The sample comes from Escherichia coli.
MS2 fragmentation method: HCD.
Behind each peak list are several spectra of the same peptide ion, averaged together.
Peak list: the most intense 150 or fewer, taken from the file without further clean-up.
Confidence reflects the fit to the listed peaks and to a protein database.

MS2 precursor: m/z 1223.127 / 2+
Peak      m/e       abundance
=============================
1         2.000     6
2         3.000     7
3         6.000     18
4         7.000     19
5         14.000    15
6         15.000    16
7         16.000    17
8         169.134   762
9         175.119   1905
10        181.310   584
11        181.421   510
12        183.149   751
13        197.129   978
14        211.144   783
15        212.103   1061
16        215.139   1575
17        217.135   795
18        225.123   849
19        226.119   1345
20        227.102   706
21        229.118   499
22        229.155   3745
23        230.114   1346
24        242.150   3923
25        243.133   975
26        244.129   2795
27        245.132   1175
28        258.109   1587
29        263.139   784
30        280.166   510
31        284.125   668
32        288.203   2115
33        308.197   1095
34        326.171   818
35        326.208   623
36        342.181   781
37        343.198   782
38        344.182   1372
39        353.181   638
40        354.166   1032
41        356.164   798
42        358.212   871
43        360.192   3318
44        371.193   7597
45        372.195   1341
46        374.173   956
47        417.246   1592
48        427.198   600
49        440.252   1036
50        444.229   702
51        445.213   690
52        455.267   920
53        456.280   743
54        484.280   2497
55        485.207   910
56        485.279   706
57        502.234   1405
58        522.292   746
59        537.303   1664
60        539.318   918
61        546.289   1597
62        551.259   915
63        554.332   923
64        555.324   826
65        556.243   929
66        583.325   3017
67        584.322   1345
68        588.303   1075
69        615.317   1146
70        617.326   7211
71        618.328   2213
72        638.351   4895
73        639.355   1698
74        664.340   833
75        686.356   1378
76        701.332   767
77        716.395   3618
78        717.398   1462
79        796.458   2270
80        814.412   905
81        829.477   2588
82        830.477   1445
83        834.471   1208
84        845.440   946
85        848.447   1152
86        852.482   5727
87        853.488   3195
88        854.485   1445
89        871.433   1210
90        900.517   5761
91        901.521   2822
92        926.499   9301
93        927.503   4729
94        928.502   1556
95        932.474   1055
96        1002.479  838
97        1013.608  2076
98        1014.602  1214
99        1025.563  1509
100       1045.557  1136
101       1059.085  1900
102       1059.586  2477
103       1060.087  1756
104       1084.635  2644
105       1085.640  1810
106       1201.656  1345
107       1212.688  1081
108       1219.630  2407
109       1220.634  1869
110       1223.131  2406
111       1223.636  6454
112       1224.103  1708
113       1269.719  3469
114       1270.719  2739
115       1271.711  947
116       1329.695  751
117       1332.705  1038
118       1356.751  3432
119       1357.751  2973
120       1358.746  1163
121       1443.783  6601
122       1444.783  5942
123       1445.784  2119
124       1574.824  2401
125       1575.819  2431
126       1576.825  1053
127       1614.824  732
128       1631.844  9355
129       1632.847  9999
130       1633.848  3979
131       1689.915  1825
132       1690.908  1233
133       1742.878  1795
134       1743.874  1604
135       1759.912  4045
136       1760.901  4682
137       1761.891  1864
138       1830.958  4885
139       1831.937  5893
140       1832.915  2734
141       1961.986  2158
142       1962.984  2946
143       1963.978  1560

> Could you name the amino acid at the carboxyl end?
Arginine, i.e. R.

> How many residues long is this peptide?
A total of 23 residues.

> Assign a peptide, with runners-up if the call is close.
IQELMAQGMSSGQAIALVAEELR - 99%

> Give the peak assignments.
175.119: y1 | 288.203: y2 | 417.246: y3 | 546.289: y4 | 617.326: y5 | 716.395: y6 | 829.477: y7 | 900.517: y8 | 1013.608: y9 | 1084.635: y10 | 1212.688: y11 | 1269.719: y12 | 1356.751: y13 | 1443.783: y14 | 1574.824: y15 | 1631.844: y16 | 1759.912: y17 | 1961.986: y19 | 242.150: b2 | 371.193: b3 | 484.280: b4 | 615.317: b5 | 686.356: b6 | 814.412: b7 | 871.433: b8 | 1002.479: b9 | 1614.824: y16-NH3 | 1742.878: y17-NH3 | 225.123: b2-NH3 | 353.181: b3-H2O | 354.166: b3-NH3 | 343.198: a3 | 456.280: a4 | 1223.131: parent++ | 215.139: internal EL-CO | 217.135: internal LM-CO | 230.114: internal QE-CO | 243.133: internal EL | 245.132: internal LM | 258.109: internal QE | 356.164: internal ELM-H2O | 374.173: internal ELM | 444.229: internal LMAQ | 445.213: internal ELMA | 502.234: internal QELM | 372.195: b3 iso1 | 485.279: b4 iso1 | 618.328: y5 iso1 | 717.398: y6 iso1 | 830.477: y7 iso1 | 901.521: y8 iso1 | 1014.602: y9 iso1 | 1085.640: y10 iso1 | 1223.636: parent++ iso1 | 1270.719: y12 iso1 | 1271.711: y12 iso2 | 1357.751: y13 iso1 | 1358.746: y13 iso2 | 1444.783: y14 iso1 | 1445.784: y14 iso2 | 1575.819: y15 iso1 | 1576.825: y15 iso2 | 1632.847: y16 iso1 | 1633.848: y16 iso2 | 1743.874: y17-NH3 iso1 | 1760.901: y17 iso1 | 1761.891: y17 iso2 | 1962.984: y19 iso1 | 1963.978: y19 iso2

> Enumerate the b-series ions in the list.
b2, b3, b4, b5, b6, b7, b8 and b9.

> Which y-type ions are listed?
y1, y2, y3, y4, y5, y6, y7, y8, y9, y10, y11, y12, y13, y14, y15, y16, y17 and y19.

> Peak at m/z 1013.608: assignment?
You are looking at y9 at m/z 1013.608, which corresponds to the last 9 residues (IALVAEELR), charge 1+.

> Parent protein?
UPF0181 protein YoaH (yoaH, P67338), residues 20 to 42.